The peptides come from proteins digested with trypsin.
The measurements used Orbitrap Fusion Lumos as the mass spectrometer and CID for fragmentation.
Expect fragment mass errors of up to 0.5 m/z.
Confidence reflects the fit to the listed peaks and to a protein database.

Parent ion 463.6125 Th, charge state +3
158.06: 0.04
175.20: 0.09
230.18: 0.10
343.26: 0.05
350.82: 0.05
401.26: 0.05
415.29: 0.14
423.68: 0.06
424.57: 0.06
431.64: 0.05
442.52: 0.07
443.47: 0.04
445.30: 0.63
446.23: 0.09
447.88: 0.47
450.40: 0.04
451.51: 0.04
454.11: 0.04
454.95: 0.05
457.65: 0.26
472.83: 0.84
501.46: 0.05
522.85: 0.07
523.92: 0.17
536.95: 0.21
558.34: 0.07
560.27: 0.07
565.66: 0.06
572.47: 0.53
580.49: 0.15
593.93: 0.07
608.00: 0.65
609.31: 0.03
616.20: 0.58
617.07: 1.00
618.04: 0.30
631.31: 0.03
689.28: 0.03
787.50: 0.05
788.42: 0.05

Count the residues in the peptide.
9 residues long.

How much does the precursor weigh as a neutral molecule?
Result 1387.816 Da; calc: (m/z − 1.00728) × 3.

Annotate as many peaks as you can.
175.20 y1, 343.26 b1, 350.82 b2++, 415.29 b3++, 445.30 y5, 446.23 y5 isotope, 457.65 parent-H2O+++, 472.83 b4++, 501.46 b5++, 523.92 y8++, 536.95 b6++, 560.27 y6, 572.47 b7++, 608.00 b8++, 689.28 y7

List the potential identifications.
(+229.16)-IK(+229.16)EDGAAAR
P(correct): 0.99
Alternatives: n/a

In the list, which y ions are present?
y1, y5, y6, y7 and y8.

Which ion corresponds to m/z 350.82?
The signal at m/z 350.82 corresponds to b2++, namely the first 2 residues (IK), charge 2+.

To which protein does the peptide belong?
Synaptojanin-2-binding protein (Synj2bp, Q9WVJ4), residues 47 to 55.